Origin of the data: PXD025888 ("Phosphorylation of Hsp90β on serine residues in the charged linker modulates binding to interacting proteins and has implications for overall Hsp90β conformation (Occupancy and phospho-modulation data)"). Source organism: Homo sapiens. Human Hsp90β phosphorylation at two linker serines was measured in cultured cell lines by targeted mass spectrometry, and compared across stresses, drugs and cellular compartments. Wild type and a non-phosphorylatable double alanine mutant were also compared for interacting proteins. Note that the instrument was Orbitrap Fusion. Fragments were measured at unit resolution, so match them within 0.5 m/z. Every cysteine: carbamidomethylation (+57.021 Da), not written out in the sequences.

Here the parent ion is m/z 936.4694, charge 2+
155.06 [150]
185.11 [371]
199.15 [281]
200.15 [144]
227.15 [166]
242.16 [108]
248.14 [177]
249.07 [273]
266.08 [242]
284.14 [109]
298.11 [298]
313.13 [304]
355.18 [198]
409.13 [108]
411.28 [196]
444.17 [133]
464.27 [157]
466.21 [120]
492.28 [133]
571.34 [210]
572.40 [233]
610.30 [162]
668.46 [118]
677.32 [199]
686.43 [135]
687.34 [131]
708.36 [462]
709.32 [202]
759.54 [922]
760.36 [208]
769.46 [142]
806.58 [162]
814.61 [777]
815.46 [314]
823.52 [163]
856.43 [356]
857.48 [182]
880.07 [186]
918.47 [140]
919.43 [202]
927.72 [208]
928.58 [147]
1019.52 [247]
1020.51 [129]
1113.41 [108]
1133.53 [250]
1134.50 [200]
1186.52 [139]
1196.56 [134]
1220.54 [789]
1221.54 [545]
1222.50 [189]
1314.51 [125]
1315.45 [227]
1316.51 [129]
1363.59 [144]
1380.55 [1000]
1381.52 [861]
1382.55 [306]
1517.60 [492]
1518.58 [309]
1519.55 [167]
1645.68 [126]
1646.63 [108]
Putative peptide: IIQHCSNYSTQELLR(+10.01) - very strong, 99%
Modifications: a heavy SILAC label on R15
Monoisotopic mass: 1870.9235 Da
Precursor mass error: +0.4 ppm
Bonds covered: 13 of 14
Order not shown by the fragments: Q11-E12
Identified fragments: {"y11": 1380.55, "y12++": 759.54, "y11 13C": 1381.52, "y10": 1220.54, "y10 13C": 1221.54, "y12": 1517.60, "y1": 185.11, "y7": 856.43, "y12 13C": 1518.58, "y2": 298.11, "a2": 199.15, "y9": 1133.53, "y8": 1019.52, "b11-NH3": 1315.45, "p-H2O++": 927.72, "y9 13C": 1134.50, "b3": 355.18, "y3": 411.28, "y14++": 880.07, "y7 13C": 857.48, "b2": 227.15, "y13++": 823.52, "a4": 464.27, "y11-NH3": 1363.59, "y6": 769.46, "b10-H2O": 1186.52, "b4": 492.28, "b11-NH3 13C": 1316.51, "y8 13C": 1020.51, "y13": 1645.68, "b11-H2O": 1314.51, "y5": 668.46, "y13 13C": 1646.63}